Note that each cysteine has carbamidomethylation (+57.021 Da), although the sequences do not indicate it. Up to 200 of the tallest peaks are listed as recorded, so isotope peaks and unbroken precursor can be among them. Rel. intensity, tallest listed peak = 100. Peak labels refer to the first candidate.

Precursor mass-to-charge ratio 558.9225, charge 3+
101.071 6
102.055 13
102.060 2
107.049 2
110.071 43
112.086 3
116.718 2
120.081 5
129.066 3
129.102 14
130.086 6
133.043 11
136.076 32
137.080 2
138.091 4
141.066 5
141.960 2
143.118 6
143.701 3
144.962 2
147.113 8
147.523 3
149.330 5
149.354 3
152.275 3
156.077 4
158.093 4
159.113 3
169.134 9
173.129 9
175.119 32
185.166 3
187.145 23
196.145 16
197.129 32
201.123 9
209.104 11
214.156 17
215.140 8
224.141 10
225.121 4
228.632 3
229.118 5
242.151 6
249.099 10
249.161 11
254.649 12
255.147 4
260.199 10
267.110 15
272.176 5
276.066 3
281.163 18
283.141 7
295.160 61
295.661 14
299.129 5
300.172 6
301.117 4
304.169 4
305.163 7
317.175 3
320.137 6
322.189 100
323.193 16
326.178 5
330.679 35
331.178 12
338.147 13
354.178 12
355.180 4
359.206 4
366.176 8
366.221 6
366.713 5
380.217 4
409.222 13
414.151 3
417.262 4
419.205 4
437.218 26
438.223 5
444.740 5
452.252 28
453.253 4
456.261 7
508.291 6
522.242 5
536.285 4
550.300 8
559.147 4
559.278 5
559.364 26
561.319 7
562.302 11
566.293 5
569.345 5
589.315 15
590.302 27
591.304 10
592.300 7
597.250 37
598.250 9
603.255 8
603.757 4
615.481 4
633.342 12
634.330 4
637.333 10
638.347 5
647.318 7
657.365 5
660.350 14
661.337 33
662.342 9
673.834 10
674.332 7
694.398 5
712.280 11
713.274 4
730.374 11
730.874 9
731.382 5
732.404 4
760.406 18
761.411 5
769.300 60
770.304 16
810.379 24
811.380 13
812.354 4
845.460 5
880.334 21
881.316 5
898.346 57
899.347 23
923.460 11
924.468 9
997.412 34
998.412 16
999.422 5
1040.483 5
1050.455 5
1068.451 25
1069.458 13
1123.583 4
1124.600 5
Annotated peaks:
175.119 y1
322.189 y2
437.218 y3
597.250 y4
299.129 y4++
712.280 y5
769.300 y6
898.346 y7
997.412 y8
1068.451 y9
603.255 y10++
242.151 b2
304.169 b5++
158.093 y1-NH3
305.163 y2-NH3
419.205 y3-H2O
880.334 y7-H2O
881.316 y7-NH3
1050.455 y9-H2O
224.141 b2-H2O
225.121 b2-NH3
452.252 b4-H2O
589.315 b5-H2O
590.302 b5-NH3
295.160 b5-H2O++
660.350 b6-H2O
661.337 b6-NH3
330.679 b6-H2O++
760.406 b7-NH3
380.217 b7-H2O++
444.740 b8-H2O++
101.071 a1
214.156 a2
209.104 internal HA
249.099 internal EH-H2O
267.110 internal EH
276.066 internal DC
320.137 internal EHA-H2O
338.147 internal EHA
102.055 Imm-E
110.071 Imm-H
112.086 Imm-R-NH3
120.081 Imm-F
133.043 Imm-C(cam)
295.661 b5-H2O++ 13C
323.193 y2 13C
331.178 b6-H2O++ 13C
438.223 y3 13C
453.253 b4-H2O 13C
591.304 b5-NH3 13C
598.250 y4 13C
603.757 y10++ 13C
662.342 b6-NH3 13C
761.411 b7-NH3 13C
770.304 y6 13C
899.347 y7 13C
998.412 y8 13C
999.422 y8 13C2
1069.458 y9 13C
Proposed peptides:
  QLVEHAVEGDCDFR (prob. 0.99)
Chemical formula: C70H107N21O25S | Theoretical neutral mass: 1673.7468 Da | Precursor mass error: -0.7 ppm | Explained intensity: 61% | Backbone bonds with an ion: 11 of 13 | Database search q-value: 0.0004 | Order not fixed by the main ion series: Q1-L2, V3-E4

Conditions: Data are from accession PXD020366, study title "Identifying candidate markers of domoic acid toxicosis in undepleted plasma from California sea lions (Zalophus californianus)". The sample was taken from Zalophus californianus. Recorded for this sample: material: plasma, undepleted. Digestion was done with trypsin. Run on Orbitrap Fusion Lumos.